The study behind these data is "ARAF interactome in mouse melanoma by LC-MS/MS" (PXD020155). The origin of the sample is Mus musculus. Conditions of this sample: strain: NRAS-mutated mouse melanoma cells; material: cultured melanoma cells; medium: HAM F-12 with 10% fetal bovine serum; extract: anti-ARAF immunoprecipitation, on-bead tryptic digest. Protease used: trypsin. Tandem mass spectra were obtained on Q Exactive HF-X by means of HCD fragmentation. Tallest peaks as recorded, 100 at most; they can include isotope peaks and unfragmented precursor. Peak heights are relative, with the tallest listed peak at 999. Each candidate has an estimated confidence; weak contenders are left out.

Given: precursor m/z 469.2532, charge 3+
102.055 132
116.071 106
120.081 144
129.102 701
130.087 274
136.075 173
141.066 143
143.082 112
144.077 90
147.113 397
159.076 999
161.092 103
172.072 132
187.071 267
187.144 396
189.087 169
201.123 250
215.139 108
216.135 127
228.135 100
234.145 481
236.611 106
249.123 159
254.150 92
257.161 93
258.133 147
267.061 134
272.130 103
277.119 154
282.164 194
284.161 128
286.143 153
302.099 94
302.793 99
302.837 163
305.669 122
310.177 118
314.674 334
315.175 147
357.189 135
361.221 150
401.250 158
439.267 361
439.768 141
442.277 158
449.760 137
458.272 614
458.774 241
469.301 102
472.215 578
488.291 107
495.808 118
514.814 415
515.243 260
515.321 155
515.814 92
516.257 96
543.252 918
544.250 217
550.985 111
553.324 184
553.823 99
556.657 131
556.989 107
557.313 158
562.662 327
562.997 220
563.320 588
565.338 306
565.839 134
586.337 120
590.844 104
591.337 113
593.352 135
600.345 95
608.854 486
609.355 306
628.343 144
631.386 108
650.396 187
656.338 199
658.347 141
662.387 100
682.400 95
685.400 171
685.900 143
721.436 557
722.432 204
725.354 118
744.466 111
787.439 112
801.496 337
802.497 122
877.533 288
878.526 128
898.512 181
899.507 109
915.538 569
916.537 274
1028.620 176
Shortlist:
1. NGEDLGVAFRISK 0.99
Molecular formula: C61H100N18O20 | Theoretical neutral mass: 1404.7361 Da | Error: +1.2 ppm | Share of listed intensity explained: 21% | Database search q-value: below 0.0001 | Species: Mus musculus | Precursor neutral mass: 1404.738 Da | Order not shown by the fragments: N1-G2, G6-V7, F9-I11
Peaks accounted for: 147.11 = y1+, 234.15 = y2+, 650.40 = y5+, 721.44 = y6+, 361.22 = y6++, 877.53 = y8+, 439.27 = y8++, 495.81 = y9++, 553.32 = y10++, 172.07 = b2+, 129.10 = y1-H2O+, 130.09 = y1-NH3+, 216.14 = y2-H2O+, 144.08 = a2+, 102.06 = imm E, 120.08 = imm F, 439.77 = y8++ M+1, 553.82 = y10++ M+1
Probably co-isolated: DAERAISTLNGLRLQSK (4+), giving 187.07 = b2+, 472.22 = b4+, 543.25 = b5+, 631.39 = y5+, 656.34 = b6+, 801.50 = y7+, 915.54 = y8+, 1028.62 = y9+